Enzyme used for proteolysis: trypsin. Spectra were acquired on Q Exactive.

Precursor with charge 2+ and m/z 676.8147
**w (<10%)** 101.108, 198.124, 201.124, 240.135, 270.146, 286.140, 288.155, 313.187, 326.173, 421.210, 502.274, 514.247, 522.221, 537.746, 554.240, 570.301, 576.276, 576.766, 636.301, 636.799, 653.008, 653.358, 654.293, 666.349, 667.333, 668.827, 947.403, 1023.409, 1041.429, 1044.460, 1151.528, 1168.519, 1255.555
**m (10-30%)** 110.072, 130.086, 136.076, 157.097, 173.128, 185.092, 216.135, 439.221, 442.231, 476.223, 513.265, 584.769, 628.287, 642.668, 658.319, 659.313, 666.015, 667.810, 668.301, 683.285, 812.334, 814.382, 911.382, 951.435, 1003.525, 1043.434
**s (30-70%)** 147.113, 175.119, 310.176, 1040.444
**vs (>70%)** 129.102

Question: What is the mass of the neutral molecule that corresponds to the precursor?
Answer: 1351.615 Da, found by subtracting 1.00728 from the m/z and multiplying the difference by 2.

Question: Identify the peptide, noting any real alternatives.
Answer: PSKEVEEDEYK
Match confidence: secure, 99%

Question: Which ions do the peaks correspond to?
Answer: 101.108 is imm. K | 129.102 is y1-H2O | 130.086 is y1-NH3 | 136.076 is imm. Y | 147.113 is y1 | 157.097 is a2 | 185.092 is b2 | 198.124 is internal SK-H2O | 216.135 is internal SK | 310.176 is y2 | 313.187 is b3 | 421.210 is y3-H2O | 439.221 is y3 | 442.231 is b4 | 522.221 is b9^2 | 554.240 is y4 | 584.769 is y9^2 | 628.287 is y10^2 | 667.810 is p-H2O^2 | 668.301 is p-NH3^2 | 683.285 is y5 | 812.334 is y6 | 911.382 is y7 | 1023.409 is y8-NH3 | 1040.444 is y8 | 1043.434 is b9 | 1151.528 is y9-NH3 | 1168.519 is y9 | 1255.555 is y10

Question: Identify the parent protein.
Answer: Endoplasmin (HSP90B1, P14625, Homo sapiens), residues 346 to 356; it is shared, with other genes numbering 1.

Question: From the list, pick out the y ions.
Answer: y1, y2, y3, y4, y5, y6, y7, y8, y9 and y10.